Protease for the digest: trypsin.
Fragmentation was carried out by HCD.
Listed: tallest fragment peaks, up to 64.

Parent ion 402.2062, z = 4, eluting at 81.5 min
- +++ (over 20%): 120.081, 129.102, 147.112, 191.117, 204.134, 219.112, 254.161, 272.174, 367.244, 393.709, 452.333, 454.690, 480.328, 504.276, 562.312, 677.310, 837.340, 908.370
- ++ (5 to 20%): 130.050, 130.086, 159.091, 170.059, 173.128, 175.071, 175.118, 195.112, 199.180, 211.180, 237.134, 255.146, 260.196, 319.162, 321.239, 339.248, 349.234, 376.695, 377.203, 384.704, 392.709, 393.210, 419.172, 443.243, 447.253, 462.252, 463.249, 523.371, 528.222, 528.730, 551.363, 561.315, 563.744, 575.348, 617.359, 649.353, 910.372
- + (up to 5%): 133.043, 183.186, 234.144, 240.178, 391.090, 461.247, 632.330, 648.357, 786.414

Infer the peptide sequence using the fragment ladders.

A precursor at m/z 402.2062 with charge 4+ means a neutral mass of 1604.796 Da.

y series | from C-terminus | start H2O + H+ (19.018):
y1 147.112: +128.094 = K
y2 204.134: +57.022 = G
y3 319.162: +115.028 = D
y4 447.253: +128.091 = K
y6 677.310: +230.057 = a mass that would fit D + D
y7 837.340: +160.030 = C(+57.02)
y8 908.370: +71.030 = A
MH+ - last y ion: 697.43 = an unresolved gap

b ladder, starting at 1.007 for a proton, read from the N-terminus:
b2 254.161: +253.154 = a gap that could be P + R
b3 367.244: +113.083 = L/I
b4 480.328: +113.084 = L/I
b5 551.363: +71.035 = A

b 551.363 plus y 908.370 differs from the neutral mass plus two protons by 147.08 = F

So far the sequence reads [gap 253.154]LLAFAC(+57.02)[gap 230.057]KDGK, with masses in place of the unread parts. L is written for L/I.

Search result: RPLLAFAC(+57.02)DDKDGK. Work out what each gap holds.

253.154 Da is RP, whose residues add up to 253.154.
230.057 Da is DD, whose residues add up to 230.054.
The whole peptide comes to 1604.798 Da, against 1604.796 measured.

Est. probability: 99%
Fragment matches:
| m/z | ion |
|---|---|
| 147.112 | y1 |
| 204.134 | y2 |
| 319.162 | y3 |
| 447.253 | y4 |
| 677.310 | y6 |
| 837.340 | y7 |
| 419.172 | y7++ |
| 908.370 | y8 |
| 454.690 | y8++ |
| 528.222 | y9++ |
| 563.744 | y10++ |
| 254.161 | b2 |
| 367.244 | b3 |
| 480.328 | b4 |
| 551.363 | b5 |
| 129.102 | y1-H2O |
| 130.086 | y1-NH3 |
| 237.134 | b2-NH3 |
| 349.234 | b3-H2O |
| 175.118 | b3-H2O++ |
| 339.248 | a3 |
| 452.333 | a4 |
| 523.371 | a5 |
| 191.117 | int(AF-CO) |
| 219.112 | int(AF) |
| 391.090 | int(C(+57.02)DD) |
| 120.081 | immonium F |
| 133.043 | immonium C(cam) |